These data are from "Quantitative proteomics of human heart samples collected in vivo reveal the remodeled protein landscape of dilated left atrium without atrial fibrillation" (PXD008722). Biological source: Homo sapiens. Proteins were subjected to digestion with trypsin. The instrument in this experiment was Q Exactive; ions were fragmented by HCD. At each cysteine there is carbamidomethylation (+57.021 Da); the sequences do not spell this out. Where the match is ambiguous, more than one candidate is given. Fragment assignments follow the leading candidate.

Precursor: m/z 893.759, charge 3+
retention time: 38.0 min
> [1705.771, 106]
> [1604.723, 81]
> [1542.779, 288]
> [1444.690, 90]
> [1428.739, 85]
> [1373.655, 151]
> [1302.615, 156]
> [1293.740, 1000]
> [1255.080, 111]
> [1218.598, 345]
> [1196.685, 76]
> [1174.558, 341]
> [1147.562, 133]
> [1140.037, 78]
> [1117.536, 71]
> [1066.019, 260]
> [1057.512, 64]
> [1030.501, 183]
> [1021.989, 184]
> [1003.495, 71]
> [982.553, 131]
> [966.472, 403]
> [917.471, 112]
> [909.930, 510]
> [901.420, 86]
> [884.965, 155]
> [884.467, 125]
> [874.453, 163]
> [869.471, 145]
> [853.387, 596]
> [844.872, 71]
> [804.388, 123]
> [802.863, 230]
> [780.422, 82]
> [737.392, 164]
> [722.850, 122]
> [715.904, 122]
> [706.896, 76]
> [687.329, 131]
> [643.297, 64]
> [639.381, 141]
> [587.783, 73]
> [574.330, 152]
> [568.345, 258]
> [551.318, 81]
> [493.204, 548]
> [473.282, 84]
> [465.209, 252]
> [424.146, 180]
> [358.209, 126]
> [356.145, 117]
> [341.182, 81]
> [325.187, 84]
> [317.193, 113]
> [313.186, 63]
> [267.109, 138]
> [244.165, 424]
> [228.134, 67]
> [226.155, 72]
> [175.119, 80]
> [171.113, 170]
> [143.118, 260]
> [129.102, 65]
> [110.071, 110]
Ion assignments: 175.119 y1 +R, 317.193 y3 +AA, 473.282 y5 +GV, 574.330 y6 +T, 737.392 y7 +Y, 874.453 y8 +H, 1003.495 y9 +E, 1117.536 y10 +N, 1174.558 y11 +G, 587.783 y11++, 1302.615 y12 +Q, 1373.655 y13 +A, 687.329 y13++, 1444.690 y14 +A, 722.850 y14++, 1604.723 y15 +C, 802.863 y15++, 1705.771 y16 +T, 853.387 y16++, 909.930 y17++ +L, 966.472 y18++ +L, 1030.501 y19++ +Q, 1066.019 y20++ +A, 1255.080 y24++, 171.113 b2 +AV, 228.134 b3 +G, 643.297 y12-NH3++, 844.872 y16-NH3++, 901.420 y17-NH3++, 1021.989 y19-NH3++, 1057.512 y20-NH3++, 143.118 a2, 267.109 internal EH, 313.186 internal AQL, 110.071 imm. H
Rank 1: AVGSSM[+15.9949]AQLLTCAAQGNEHYTGVAAR
Assignment confidence: 99%
Not ruled out: nothing close
Calculated mass: 2678.2541 Da
Bonds covered: 20 of 25
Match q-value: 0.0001
Protein: Talin-2 (TLN2, Q9Y4G6)
Location: 1099-1124
Neutral mass: 2678.255 Da
Residues the ladder does not order: A1-V2, S4-M6, G22-V23